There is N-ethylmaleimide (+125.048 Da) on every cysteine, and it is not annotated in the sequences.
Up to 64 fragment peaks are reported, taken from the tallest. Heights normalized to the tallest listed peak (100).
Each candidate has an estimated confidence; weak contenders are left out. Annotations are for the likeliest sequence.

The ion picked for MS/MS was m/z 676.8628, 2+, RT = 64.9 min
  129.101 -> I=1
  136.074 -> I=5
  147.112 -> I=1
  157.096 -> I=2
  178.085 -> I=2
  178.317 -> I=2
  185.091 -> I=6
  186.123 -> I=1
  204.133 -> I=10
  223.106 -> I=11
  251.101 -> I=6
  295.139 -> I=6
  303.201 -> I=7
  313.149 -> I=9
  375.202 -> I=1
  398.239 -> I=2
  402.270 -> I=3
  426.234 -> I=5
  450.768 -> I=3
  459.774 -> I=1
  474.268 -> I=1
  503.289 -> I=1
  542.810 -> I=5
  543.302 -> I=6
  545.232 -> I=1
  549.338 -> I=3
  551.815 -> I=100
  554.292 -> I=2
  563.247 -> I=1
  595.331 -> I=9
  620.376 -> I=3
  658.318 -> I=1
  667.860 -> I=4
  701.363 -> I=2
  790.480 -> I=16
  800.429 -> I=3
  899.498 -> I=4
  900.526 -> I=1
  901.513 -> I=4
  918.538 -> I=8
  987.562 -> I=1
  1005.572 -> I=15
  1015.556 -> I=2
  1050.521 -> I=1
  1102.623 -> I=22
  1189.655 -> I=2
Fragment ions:
147.112  y1
204.133  y2
303.201  y3
402.270  y4
549.338  y5
620.376  y6
790.480  y8
918.538  y9
459.774  y9^2
1005.572  y10
503.289  y10^2
1102.623  y11
551.815  y11^2
1189.655  y12
595.331  y12^2
251.101  b2
563.247  b5
1050.521  b10
129.101  y1-18
186.123  y2-18
901.513  y9-17
987.562  y10-18
542.810  y11-18^2
543.302  y11-17^2
545.232  b5-18
658.318  b6-18
223.106  a2
667.860  prec-18^2
157.096  VG internal
185.091  SP internal
295.139  PSQ-18 internal
313.149  PSQ internal
375.202  GAFV internal
426.234  PSQI internal
554.292  PSQIGA internal
136.074  imm. Y
Peptide matches:
#1 YSPSQIGAFVVGK (99%)
Chemical formula: C63H97N15O18; Monoisotopic mass: 1351.7136 Da; Explained intensity: 93%; Backbone bonds with an ion: 11 of 12; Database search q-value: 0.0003

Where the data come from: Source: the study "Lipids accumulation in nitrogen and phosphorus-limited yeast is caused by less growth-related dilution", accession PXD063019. The study's record names Yarrowia lipolytica and Rhodotorula toruloides. Sample details: strain: IFO0880; material: cells; method: label-free data-dependent acquisition, Orbitrap Fusion Lumos. Digest: trypsin. Fragmentation used: HCD.